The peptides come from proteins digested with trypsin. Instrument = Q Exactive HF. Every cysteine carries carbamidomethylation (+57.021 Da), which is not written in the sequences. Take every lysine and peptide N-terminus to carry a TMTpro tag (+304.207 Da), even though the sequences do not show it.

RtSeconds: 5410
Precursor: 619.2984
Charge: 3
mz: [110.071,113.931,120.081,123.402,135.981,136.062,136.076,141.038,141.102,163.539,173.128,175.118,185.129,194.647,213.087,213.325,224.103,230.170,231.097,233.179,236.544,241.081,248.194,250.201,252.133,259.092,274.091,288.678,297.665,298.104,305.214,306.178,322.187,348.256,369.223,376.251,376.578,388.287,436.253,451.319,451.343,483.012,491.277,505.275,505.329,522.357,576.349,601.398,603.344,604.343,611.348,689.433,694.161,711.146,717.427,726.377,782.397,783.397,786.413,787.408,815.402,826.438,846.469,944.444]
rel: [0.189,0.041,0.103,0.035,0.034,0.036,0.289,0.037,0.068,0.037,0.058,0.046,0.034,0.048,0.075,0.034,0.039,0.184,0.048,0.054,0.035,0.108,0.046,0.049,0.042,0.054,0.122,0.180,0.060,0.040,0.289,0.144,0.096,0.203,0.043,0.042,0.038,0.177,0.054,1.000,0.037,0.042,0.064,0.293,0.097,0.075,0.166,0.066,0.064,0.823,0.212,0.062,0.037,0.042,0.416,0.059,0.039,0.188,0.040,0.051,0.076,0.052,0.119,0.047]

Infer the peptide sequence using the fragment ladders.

The neutral mass is 1854.873 Da for the 3+ precursor at m/z 619.2984.

The y series is read from the C-terminus and starts from water plus a proton (19.018):
y1 451.319: +432.301 = K(+304.21)
y2 611.348: +160.029 = C(+57.02)
y3 726.377: +115.029 = D
y4 783.397: +57.020 = G
Mass difference, last y ion to MH+: 1072.48 = unidentified residues

For the b series, read from the N-terminus and start from a proton (1.007):
b1 436.253: +435.246 = M with the terminal +304.21
b? 815.402: +379.149 = unidentified residues
b? 944.444: +129.042 = E

b 944.444 plus y 783.397 differs from the neutral mass plus two protons by 129.05 = E

The steps fix M[379.149 Da]EEGDCK, where a mass stands for residues that they leave open.

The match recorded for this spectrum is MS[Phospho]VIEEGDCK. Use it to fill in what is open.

379.149 Da is S[Phospho]VI, whose residues add up to 379.151.
Its calculated mass is 1854.875 Da, and the precursor gives 1854.873.

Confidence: secure
Ions assigned:
ion	m/z
y1	451.32
b3-H3PO4	604.34
b4-H3PO4	717.43
b2-H3PO4	505.28
cleaved tag	305.21
y2	611.35
y4	783.40
y2++	306.18
b5-H3PO4	846.47
int. EE-H2O	241.08
b4	815.40
y2-NH3++	297.67
y3	726.38
b1	436.25
int. EE	259.09
a4	787.41
int. EE-CO	231.10
b5	944.44